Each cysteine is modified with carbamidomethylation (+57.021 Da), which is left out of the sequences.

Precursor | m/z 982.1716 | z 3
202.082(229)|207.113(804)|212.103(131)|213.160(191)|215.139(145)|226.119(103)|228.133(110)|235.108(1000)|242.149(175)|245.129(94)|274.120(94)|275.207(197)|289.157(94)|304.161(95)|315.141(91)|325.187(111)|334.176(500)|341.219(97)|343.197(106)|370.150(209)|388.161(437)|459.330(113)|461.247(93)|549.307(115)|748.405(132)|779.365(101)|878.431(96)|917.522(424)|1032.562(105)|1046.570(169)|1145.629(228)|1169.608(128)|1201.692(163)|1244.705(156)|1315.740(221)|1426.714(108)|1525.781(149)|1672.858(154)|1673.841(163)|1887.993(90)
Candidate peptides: none found
Precursor neutral mass: 2943.493 Da

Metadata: Protease for the digest: trypsin. The spectra were recorded with HCD fragmentation.